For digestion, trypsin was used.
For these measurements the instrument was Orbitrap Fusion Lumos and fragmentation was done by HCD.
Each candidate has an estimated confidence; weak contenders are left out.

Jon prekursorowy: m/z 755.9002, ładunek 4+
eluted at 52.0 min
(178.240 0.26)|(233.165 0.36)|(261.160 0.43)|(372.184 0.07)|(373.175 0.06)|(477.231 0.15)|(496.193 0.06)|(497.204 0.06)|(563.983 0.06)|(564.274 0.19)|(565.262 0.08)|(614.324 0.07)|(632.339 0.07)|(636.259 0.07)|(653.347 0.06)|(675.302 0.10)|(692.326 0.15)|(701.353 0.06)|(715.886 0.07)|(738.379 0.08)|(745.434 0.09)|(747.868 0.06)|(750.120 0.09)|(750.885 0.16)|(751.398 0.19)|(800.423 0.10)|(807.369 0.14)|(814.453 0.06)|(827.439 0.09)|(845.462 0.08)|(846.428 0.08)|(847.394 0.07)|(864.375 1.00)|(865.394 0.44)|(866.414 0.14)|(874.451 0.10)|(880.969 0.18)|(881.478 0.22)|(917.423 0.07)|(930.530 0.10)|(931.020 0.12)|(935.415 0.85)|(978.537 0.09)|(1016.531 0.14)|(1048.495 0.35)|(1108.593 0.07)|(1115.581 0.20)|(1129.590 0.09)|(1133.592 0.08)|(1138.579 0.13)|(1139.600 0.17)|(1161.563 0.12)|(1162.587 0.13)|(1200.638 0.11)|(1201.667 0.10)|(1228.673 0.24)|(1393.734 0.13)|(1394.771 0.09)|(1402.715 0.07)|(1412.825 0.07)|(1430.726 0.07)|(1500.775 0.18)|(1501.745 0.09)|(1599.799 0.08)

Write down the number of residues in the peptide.
A total of 29 residues.

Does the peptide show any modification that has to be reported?
Nope.

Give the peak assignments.
233.17 a2, 261.16 b2, 372.18 y3-H2O, 373.18 y3-NH3, 477.23 y4, 614.32 b7-H2O, 632.34 b7, 675.30 y6-NH3, 692.33 y6, 745.43 b8, 751.40 p-H2O++++, 814.45 b9-H2O, 845.46 b16++, 864.38 y8, 880.97 b17++, 881.48 b17++ iso1, 935.42 y9, 978.54 b19-NH3++, 1048.50 y10, 1108.59 b11, 1129.59 y21-H2O++, 1138.58 y21++, 1161.56 y11, 1393.73 b13, 1402.72 y14

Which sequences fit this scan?
IFVGGSAISYLERPQAAVIIAGDQSSQDK
Confidence: almost certain, 99%

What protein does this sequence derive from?
Phycobiliprotein ApcE (apcE, Q1XDM4, Pyropia yezoensis), residues 75 to 103; the same sequence is also encoded elsewhere (other genes: 1).

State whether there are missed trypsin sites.
None present.

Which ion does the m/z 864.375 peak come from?
At m/z 864.375: y8, corresponding to the last 8 residues (GDQSSQDK), charge 1+.